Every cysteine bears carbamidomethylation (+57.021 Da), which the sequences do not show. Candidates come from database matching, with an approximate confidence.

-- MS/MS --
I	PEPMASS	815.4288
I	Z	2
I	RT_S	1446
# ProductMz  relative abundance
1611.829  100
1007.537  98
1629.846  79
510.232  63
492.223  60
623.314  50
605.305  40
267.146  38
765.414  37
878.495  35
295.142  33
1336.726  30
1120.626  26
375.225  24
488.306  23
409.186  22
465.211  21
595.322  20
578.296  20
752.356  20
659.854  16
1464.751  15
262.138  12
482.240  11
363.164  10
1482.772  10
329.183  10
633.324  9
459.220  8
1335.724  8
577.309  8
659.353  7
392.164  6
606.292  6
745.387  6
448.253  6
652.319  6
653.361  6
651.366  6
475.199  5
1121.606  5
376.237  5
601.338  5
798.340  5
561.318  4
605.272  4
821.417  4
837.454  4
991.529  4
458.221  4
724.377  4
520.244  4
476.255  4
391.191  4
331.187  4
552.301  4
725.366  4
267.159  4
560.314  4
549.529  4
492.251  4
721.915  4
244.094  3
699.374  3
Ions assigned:
y2	262.138
y3	375.225
y4	488.306
y5	651.366
y6	765.414
y7	878.495
y8	1007.537
y9	1120.626
y11	1335.724
y12	1482.772
b2	295.142
b3	409.186
b4	510.232
b5	623.314
b6	752.356
y9-NH3^2	552.301
y11-H2O^2	659.353
y11-NH3^2	659.854
y12-H2O	1464.751
b3-NH3	392.164
b4-H2O	492.223
b5-H2O	605.305
b5-NH3	606.292
a2	267.146
a4	482.240
a5	595.322
p	1629.846
internal NTI	329.183
internal FNT	363.164
internal NTIE	458.221
Candidate peptides: {"FFNTIEINYLLDK": 0.99}
Modifications: none
Molecular formula: C78H116N16O22
Explained intensity: 72%
Cleavages seen: 11 of 12
Neutral mass: 1628.843 Da
Residues the ladder does not order: D12-K13

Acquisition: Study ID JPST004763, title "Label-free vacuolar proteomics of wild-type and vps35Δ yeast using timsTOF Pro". The specimen is from Saccharomyces cerevisiae. Isolated vacuoles digested with the iST kit; label-free DDA-PASEF on a timsTOF Pro; searched against UniProt yeast with PEAKS Studio X at 1% FDR. Conditions of this sample: strain: BY4741; material: isolated vacuoles; genotype: vps35 deletion; time: stationary phase. The protease here was trypsin. Spectra were acquired on timsTOF Pro.